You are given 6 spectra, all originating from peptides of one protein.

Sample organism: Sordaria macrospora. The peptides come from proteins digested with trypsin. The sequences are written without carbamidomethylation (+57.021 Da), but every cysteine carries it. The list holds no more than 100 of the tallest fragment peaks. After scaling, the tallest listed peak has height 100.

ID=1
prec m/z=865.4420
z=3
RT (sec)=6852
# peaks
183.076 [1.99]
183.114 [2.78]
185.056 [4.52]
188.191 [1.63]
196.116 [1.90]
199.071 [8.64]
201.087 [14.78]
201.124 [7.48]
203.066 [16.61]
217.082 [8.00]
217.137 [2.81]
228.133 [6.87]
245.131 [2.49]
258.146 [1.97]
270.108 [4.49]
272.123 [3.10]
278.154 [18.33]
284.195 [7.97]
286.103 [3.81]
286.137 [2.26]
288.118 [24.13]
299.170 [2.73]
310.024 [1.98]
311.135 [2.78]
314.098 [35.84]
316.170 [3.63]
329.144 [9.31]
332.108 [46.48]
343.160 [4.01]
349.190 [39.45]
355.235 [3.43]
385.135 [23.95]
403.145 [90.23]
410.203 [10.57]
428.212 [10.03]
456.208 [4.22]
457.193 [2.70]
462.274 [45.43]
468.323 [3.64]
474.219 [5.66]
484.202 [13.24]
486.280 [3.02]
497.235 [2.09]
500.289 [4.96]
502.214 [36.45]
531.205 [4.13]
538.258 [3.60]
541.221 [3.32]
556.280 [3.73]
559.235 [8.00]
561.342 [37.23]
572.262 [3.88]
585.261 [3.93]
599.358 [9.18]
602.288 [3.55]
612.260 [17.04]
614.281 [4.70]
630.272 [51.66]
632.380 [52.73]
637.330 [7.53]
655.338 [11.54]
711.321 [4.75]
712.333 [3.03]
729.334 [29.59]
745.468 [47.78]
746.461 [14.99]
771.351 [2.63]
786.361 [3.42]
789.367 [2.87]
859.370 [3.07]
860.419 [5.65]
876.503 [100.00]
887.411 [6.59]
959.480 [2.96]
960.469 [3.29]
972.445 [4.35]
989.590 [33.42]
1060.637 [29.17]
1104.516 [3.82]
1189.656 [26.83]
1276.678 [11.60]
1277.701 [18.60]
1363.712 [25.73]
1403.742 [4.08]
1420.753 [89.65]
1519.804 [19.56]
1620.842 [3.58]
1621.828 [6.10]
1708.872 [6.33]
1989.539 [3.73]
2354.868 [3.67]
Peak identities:
y2	278.154
y3	349.190
y4	462.274
y5	561.342
y6	632.380
y7	745.468
y8	876.503
y9	989.590
y14	1420.753
b2	203.066
b3	332.108
b4	403.145
b5	502.214
b6	559.235
b7	630.272
b8	729.334
b9	786.361
b10	887.411
b2-H2O	185.056
b3-H2O	314.098
b4-H2O	385.135
b5-H2O	484.202
b6-H2O	541.221
b7-H2O	612.260
a5	474.219
internal EA-H2O	183.076
internal TV-H2O	183.114
internal SE-H2O	199.071
internal EA	201.087
internal TV	201.124
internal SE	217.082
internal IM-CO	217.137
internal AVG	228.133
internal IM	245.131
internal VGT	258.146
internal SEA-H2O	270.108
internal LAV	284.195
internal SEA	288.118
internal AVGA	299.170
internal AIM	316.170
internal AVLA	355.235
ID: DSEAVGAVGTSTVGSSEAIMLAVLAMK, probability 0.99

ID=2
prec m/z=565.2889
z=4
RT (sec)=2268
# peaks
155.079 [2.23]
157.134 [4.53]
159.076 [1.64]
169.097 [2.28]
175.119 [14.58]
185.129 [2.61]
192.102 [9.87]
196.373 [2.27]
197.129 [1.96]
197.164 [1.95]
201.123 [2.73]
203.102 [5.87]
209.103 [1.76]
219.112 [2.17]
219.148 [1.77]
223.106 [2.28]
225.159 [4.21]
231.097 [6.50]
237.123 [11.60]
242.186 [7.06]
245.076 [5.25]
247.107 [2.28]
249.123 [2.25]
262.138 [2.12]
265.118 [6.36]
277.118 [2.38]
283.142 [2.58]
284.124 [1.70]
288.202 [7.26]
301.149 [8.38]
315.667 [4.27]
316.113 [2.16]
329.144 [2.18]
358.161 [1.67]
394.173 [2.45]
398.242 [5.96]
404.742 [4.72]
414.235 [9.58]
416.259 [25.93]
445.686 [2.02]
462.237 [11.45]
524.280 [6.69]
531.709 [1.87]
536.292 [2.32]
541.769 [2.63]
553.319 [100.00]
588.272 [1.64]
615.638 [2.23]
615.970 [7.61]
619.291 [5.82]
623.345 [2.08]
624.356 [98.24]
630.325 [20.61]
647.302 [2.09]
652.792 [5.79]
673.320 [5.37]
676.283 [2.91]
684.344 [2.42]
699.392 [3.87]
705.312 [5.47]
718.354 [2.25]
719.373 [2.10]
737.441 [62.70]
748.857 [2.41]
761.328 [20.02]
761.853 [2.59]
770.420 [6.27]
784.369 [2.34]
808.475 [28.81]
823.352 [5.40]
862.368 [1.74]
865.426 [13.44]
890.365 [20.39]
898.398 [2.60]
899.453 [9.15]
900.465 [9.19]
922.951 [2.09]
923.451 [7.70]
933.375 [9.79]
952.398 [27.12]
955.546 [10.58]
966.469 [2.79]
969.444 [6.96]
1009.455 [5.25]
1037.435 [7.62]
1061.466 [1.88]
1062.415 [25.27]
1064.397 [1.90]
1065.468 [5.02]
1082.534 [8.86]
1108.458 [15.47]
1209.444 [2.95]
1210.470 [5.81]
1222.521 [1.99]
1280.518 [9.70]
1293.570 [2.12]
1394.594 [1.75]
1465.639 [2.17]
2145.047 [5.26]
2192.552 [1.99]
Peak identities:
y1	175.119
y2	288.202
y3	416.259
y4	553.319
y5	624.356
y6	737.441
y7	808.475
y7++	404.742
y8	955.546
y15++	922.951
y15+++	615.638
y18	2145.047
b2	242.186
b4	414.235
y4-NH3	536.292
y14-H2O++	865.426
b2-NH3	225.159
internal AL-CO	157.134
internal AL	185.129
internal AH	209.103
internal FA	219.112
internal DE	245.076
internal EF-CO	249.123
internal EF	277.118
internal KGD	301.149
ID: LKGDPDRNYDEFALAHQLR, probability 0.99

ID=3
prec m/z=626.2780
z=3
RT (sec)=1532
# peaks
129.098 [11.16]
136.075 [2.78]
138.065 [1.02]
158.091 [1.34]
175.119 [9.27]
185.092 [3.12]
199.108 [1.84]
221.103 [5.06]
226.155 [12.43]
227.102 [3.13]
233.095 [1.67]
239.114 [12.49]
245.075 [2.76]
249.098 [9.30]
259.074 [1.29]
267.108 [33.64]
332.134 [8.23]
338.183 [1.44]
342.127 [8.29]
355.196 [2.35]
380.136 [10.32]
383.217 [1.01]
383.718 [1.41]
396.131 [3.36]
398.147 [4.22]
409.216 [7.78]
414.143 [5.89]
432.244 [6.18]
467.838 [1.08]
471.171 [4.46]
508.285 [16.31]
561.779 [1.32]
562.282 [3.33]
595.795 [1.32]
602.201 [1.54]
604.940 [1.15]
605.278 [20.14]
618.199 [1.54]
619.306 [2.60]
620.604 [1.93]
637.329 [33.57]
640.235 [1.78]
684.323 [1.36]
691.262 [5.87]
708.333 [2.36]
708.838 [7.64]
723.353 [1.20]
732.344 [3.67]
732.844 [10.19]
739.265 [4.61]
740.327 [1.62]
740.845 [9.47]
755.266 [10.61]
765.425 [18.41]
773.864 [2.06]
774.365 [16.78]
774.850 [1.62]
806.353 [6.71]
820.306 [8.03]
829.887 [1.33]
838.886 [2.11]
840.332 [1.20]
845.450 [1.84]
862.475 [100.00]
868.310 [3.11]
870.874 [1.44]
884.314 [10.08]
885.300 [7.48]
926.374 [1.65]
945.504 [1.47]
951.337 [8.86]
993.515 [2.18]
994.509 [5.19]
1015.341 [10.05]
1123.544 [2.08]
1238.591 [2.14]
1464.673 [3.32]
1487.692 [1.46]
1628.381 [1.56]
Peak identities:
y1	175.119
y2	338.183
y3	409.216
y4	508.285
y5	637.329
y6	765.425
y6++	383.217
y7	862.475
y8	993.515
y9++	561.779
y10++	619.306
y12++	732.344
b2	267.108
b3	414.143
b5	640.235
b6	755.266
b7	884.314
b8	1015.341
y1-NH3	158.091
y7-NH3	845.450
b2-H2O	249.098
b3-H2O	396.131
b6-CH4SO	691.262
b7-CH4SO	820.306
a2	239.114
precursor-CH4SO+++	604.940
precursor-NH3+++	620.604
internal PE-CO	199.108
internal PK	226.155
internal PE	227.102
internal ED	245.075
internal PED	342.127
internal PKE	355.196
internal PEDE	471.171
imm(Y)	136.075
ID: HEM[+15.9949]PEDEMPKEVAYR, probability 0.99

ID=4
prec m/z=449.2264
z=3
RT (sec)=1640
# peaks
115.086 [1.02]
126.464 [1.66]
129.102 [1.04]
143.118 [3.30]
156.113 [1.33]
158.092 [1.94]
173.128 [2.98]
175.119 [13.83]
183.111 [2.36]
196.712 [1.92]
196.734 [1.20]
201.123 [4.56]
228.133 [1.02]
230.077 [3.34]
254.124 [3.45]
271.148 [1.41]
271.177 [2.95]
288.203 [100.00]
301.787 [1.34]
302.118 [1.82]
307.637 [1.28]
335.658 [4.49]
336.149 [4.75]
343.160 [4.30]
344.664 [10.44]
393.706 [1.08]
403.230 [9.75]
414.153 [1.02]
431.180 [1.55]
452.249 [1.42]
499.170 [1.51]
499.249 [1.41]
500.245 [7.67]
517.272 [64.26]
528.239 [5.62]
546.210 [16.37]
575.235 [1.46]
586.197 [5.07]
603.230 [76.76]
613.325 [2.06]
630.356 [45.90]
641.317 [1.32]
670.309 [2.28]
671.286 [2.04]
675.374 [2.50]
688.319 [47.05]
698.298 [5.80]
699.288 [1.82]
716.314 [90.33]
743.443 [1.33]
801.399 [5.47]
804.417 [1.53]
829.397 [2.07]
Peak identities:
y1	175.119
y2	288.203
y3	403.230
y4	517.272
y5	630.356
y6	743.443
b2	271.148
b3	431.180
b4	546.210
b5	603.230
b5++	302.118
b6	716.314
b7	829.397
y1-NH3	158.092
y2-NH3	271.177
y4-NH3	500.245
y5-NH3	613.325
b2-NH3	254.124
b3-NH3	414.153
b5-NH3	586.197
b6-H2O	698.298
b6-NH3	699.288
a5	575.235
a6	688.319
a7	801.399
internal IN	228.133
internal ND	230.077
internal IND	343.160
ID: NRCDGLINDIR, probability 0.99

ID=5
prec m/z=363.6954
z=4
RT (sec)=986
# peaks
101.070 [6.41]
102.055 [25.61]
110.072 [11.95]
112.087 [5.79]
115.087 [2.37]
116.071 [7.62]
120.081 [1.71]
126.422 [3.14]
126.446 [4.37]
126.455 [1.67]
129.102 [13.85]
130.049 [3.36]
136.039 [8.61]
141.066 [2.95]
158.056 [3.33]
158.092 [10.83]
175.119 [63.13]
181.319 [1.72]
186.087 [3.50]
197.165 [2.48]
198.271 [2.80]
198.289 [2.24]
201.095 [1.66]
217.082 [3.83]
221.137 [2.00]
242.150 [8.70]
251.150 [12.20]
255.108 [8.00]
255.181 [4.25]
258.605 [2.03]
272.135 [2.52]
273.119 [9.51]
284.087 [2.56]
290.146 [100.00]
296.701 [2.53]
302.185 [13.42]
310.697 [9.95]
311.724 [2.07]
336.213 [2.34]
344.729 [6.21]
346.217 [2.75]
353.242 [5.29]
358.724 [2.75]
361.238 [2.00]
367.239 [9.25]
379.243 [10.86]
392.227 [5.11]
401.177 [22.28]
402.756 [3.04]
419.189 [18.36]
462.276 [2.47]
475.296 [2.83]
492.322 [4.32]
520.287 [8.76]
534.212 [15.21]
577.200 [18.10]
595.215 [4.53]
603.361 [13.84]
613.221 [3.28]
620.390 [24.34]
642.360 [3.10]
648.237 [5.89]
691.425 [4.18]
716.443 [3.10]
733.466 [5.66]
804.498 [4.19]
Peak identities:
y1	175.119
y2	290.146
y3	419.189
y4	534.212
b3	379.243
b4	492.322
b5	620.390
b5++	310.697
b6	733.466
b6++	367.239
b7	804.498
b7++	402.756
y1-NH3	158.092
y2-H2O	272.135
y2-NH3	273.119
y3-H2O	401.177
y3-H2O++	201.095
y4-H2O++	258.605
b3-H2O	361.238
b4-NH3	475.296
b5-NH3	603.361
b5-NH3++	302.185
b6-NH3	716.443
b6-NH3++	358.724
internal AN	186.087
internal LQ	242.150
internal IH	251.150
imm(Q)	101.070
imm(E)	102.055
imm(H)	110.072
imm(R-NH3)	112.087
ID: KIHLQLANDEDR, probability 0.99

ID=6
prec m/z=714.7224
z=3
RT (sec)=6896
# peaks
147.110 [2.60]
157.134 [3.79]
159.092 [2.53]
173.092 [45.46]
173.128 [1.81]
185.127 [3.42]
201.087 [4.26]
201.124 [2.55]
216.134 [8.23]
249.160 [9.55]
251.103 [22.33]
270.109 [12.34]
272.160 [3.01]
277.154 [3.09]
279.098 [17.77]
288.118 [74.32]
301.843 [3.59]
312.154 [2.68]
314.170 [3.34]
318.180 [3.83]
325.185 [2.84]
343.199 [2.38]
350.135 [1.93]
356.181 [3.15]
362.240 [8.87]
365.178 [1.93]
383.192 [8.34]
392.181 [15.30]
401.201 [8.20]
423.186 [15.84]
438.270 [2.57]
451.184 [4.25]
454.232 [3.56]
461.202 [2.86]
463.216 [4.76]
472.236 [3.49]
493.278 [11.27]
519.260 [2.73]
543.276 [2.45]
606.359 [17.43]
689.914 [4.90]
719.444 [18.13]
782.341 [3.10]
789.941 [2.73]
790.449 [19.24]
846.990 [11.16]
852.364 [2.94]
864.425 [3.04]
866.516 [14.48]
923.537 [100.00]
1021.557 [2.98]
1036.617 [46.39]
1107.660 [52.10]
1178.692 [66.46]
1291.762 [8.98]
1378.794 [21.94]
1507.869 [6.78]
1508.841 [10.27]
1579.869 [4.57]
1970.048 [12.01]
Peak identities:
y1	147.110
y3	362.240
y4	493.278
y5	606.359
y6	719.444
y7	866.516
y8	923.537
y9	1036.617
y10	1107.660
y11	1178.692
y12	1291.762
y13	1378.794
y13++	689.914
y14	1507.869
y15++	789.941
y18	1970.048
b2	173.092
b3	288.118
b4	451.184
b3-H2O	270.109
a4	423.186
internal LA-CO	157.134
internal SL-CO	173.128
internal LA	185.127
internal AE	201.087
internal SL	201.124
internal SK	216.134
internal YL-CO	249.160
internal DY-CO	251.103
internal SLA	272.160
internal YL	277.154
internal DY	279.098
internal LAE	314.170
internal LGF	318.180
internal SLAA	343.199
internal ADY	350.135
internal DYL	392.181
internal LAES	401.201
internal ADYL	463.216
ID: TADYLAESLAALGFIIMSKK, probability 0.99

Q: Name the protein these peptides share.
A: Glutamate decarboxylase (SMACR_12755, A0A8S8ZNC3).

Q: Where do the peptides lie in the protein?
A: KIHLQLANDEDR (27-38), HEMPEDEMPKEVAYR (56-70), DSEAVGAVGTSTVGSSEAIMLAVLAMK (140-166), TADYLAESLAALGFIIMSKK (374-393), LKGDPDRNYDEFALAHQLR (405-423), NRCDGLINDIR (455-465).

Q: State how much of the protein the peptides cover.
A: 104 of 674 residues (15%).